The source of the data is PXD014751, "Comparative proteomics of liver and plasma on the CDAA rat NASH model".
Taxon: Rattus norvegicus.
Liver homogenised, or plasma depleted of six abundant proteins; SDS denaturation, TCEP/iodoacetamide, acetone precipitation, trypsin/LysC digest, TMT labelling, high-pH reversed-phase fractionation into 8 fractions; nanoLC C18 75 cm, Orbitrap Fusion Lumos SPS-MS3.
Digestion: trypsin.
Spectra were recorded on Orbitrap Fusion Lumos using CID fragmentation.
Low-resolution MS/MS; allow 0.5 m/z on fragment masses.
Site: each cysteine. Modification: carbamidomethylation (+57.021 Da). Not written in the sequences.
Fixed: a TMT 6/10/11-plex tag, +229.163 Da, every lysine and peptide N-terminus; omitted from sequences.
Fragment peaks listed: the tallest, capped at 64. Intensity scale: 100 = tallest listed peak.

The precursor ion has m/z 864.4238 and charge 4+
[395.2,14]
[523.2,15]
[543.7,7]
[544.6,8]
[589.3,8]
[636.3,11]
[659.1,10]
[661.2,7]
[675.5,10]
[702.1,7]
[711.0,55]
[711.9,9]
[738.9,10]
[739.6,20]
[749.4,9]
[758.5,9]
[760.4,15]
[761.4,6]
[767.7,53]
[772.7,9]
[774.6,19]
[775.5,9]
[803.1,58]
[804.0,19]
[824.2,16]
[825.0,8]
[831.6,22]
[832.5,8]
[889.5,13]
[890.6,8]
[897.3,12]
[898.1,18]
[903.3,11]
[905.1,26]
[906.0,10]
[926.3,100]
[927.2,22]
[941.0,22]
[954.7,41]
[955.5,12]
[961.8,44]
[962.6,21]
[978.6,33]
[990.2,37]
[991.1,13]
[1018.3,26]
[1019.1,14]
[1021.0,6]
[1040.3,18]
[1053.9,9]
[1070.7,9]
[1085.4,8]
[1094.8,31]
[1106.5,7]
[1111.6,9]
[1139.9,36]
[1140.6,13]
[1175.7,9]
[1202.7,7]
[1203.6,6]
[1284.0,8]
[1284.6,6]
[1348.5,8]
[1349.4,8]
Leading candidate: MVNSVEGCAGDALAGFVACNPDLQLLQGYR
Assignment confidence: 99%
PTMs: only the fixed ones
Chemical formula: C145[13C]4H237N40[15N]O47S3
Precursor error: -0.6 ppm
Bonds covered: 19 of 29
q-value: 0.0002
From protein: Triokinase/FMN cyclase (Tkfc, Q4KLZ6)
Residues: 6-35
Residues whose order the peaks leave open: M1-S4, G7-C8, G10-D11, P21-Q24, G28-R30
Peak identities: 395.2 y3, 523.2 y4, 589.3 b9(2+), 636.3 y5, 659.1 y11(2+), 661.2 b4, 711.0 b12(2+), 738.9 y12(2+), 749.4 y6, 760.4 b5, 761.4 b5 13C, 774.6 y13(2+), 803.1 b14(2+), 831.6 b15(2+), 889.5 b6, 890.6 b6 13C, 897.3 y15(2+), 905.1 b16(2+), 926.3 y16(2+), 954.7 b17(2+), 961.8 y17(2+), 990.2 b18(2+), 1018.3 y18(2+), 1053.9 y19(2+), 1106.5 b8, 1139.9 y21(2+), 1202.7 y10, 1203.6 y10 13C, 1284.0 y24(2+), 1348.5 y25(2+)